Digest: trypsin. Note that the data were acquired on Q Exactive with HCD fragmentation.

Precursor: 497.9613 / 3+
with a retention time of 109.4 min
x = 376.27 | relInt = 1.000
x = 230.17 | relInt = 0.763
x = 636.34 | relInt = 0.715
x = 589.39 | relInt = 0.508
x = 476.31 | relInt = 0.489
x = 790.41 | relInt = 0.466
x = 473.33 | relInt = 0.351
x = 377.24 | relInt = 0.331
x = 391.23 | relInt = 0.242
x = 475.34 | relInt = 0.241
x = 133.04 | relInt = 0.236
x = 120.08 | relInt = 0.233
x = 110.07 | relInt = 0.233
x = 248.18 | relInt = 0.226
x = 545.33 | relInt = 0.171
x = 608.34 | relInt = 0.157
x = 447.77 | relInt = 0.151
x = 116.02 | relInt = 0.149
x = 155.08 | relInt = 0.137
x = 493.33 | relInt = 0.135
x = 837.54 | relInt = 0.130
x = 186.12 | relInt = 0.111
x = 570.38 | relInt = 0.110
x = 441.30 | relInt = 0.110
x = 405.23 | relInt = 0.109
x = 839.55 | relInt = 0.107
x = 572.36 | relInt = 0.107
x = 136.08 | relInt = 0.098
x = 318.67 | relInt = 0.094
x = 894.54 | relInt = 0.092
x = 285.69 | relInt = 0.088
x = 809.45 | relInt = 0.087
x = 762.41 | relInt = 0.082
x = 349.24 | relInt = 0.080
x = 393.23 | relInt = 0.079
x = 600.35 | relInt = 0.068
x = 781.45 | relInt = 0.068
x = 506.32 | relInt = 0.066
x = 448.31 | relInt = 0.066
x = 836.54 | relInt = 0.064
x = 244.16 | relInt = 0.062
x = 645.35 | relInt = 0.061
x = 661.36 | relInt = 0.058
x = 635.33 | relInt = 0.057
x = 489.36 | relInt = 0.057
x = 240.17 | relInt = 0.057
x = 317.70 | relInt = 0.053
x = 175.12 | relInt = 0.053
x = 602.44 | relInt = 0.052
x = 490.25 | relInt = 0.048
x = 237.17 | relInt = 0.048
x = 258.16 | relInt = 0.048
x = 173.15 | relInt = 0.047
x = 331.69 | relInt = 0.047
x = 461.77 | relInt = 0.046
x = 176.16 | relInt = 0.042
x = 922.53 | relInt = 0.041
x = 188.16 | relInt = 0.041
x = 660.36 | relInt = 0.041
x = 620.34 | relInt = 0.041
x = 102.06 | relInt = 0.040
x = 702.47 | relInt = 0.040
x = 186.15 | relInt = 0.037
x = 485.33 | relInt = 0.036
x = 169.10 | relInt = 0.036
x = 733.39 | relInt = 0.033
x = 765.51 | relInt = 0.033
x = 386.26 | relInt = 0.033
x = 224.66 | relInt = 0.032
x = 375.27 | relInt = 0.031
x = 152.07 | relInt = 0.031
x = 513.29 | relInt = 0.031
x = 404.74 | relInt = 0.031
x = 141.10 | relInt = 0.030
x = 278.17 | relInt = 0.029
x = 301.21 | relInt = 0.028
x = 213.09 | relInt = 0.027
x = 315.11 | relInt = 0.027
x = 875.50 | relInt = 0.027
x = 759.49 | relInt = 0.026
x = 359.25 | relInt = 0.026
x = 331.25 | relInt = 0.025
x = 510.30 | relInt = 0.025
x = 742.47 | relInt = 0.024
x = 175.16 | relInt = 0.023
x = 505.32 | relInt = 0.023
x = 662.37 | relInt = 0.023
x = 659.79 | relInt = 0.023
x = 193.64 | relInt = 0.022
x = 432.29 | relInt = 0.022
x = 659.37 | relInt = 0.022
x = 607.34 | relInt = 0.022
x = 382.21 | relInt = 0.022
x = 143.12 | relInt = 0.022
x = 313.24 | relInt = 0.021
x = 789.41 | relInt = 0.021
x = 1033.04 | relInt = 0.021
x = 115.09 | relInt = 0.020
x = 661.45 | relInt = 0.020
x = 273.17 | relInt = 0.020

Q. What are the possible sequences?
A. [TMT6plex]-FVC[Carbamidomethyl]PGINVK[TMT6plex]
Posterior probability: 0.99

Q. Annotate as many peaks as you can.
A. 120.08 immonium F, 133.04 immonium C(cam), 155.08 PG internal, 230.17 whole tag, 315.11 C[Carbamidomethyl]PG internal, 349.24 a1, 359.25 y1-NH3, 376.27 y1, 377.24 b1, 382.21 PGIN internal, 448.31 a2, 475.34 y2, 476.31 b2, 572.36 y3-NH3, 589.39 y3, 608.34 a3, 636.34 b3, 702.47 y4, 733.39 b4, 742.47 y5-NH3, 759.49 y5, 762.41 a5, 790.41 b5

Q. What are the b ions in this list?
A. b1, b2, b3, b4 and b5.